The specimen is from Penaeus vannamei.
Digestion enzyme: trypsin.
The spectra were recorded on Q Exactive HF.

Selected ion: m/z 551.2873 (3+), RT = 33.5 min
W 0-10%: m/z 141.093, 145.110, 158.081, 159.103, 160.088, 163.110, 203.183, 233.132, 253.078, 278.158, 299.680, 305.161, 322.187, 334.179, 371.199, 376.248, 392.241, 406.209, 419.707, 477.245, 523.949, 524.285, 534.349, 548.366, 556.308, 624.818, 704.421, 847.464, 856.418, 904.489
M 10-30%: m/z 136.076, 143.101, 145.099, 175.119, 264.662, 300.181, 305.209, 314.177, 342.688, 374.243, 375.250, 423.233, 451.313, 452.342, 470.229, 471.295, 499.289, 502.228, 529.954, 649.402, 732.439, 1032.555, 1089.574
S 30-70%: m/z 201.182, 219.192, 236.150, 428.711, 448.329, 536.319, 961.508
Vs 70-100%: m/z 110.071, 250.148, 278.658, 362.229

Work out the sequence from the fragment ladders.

The precursor at m/z 551.2873 with charge 3+ has a neutral mass of 1650.840 Da.

Take water plus a proton (19.018) as the start and read the y series from the C-terminus:
y1 175.119: +156.101 = R
y2 322.187: +147.068 = F
y3 423.233: +101.046 = T
y4 536.319: +113.086 = L/I
y5 649.402: +113.083 = L/I
From the last y ion up to MH+: 1002.45 = a gap (residues unknown)

The b ladder begins at 1.007 (a proton) and is read from the N-terminus:
b1 362.229: +361.222 = G with the terminal +304.21
b2 499.289: +137.060 = H
b3 556.308: +57.019 = G
b? 856.418: +300.110 = tentatively H + Y, or N + W, order unknown

Between the cleavages of b 856.418 and y 649.402, by the precursor mass: 147.03 = M(+15.99)

Result: (+304.21)-GHG[300.110]M(+15.99)LLTFR, incomplete where a mass is shown. L is written for L/I.

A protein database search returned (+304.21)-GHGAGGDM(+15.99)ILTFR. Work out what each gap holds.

Gap 300.110 -> AGGD (300.107)
Its calculated mass is 1650.845 Da, and the precursor gives 1650.840.

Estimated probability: 99%
Assigned peaks: 175.119 is y1, 322.187 is y2, 423.233 is y3, 536.319 is y4, 649.402 is y5, 362.229 is b1, 499.289 is b2, 250.148 is b2++, 556.308 is b3, 278.658 is b3++, 314.177 is b4++, 342.688 is b5++, 371.199 is b6++, 856.418 is b7, 428.711 is b7++, 502.228 is b8++, 305.161 is y2-NH3, 406.209 is y3-NH3, 732.439 is y6-CH4SO, 847.464 is y7-CH4SO, 961.508 is y9-CH4SO, 419.707 is b7-H2O++, 471.295 is a2, 529.954 is precursor-CH4SO+++, 110.071 is imm H, 305.209 is intact tag